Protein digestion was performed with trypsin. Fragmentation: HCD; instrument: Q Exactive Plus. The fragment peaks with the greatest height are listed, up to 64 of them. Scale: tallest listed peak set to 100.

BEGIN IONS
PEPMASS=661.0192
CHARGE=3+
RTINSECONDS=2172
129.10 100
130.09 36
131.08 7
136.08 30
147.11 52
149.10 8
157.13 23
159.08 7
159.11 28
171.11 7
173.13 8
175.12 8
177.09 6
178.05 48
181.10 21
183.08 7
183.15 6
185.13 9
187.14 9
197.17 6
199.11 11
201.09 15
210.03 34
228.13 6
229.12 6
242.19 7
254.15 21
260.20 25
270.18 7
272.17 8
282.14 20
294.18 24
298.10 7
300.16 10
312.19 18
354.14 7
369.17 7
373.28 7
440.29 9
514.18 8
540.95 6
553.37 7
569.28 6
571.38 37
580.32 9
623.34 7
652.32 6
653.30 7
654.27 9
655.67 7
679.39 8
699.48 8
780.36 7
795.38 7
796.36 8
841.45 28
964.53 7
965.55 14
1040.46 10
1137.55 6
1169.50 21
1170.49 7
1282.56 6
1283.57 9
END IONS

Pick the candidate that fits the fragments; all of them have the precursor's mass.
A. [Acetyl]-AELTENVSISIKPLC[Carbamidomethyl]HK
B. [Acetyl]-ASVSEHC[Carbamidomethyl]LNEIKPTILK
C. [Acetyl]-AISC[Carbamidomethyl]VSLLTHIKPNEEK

Answer: B ([Acetyl]-ASVSEHC[Carbamidomethyl]LNEIKPTILK). The counts of b and y ions that match are 1 for A, 13 for B and 1 for C.

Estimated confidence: 0.99
Fragment matches:
mz,ion
129.10,y1-H2O
130.09,y1-NH3
147.11,y1
183.08,b2-H2O
187.14,y3(2+)
201.09,b2
242.19,y2-H2O
260.20,y2
282.14,b3-H2O
294.18,internal PTI-H2O
300.16,b3
312.19,internal PTI
354.14,internal SEH
369.17,b4-H2O
373.28,y3
440.29,internal IKPT
553.37,y5-H2O
571.38,y5
623.34,y16(3+)
653.30,b6
699.48,y6
841.45,y14(2+)
1040.46,b9
1169.50,b10
1282.56,b11
1283.57,b11 isotope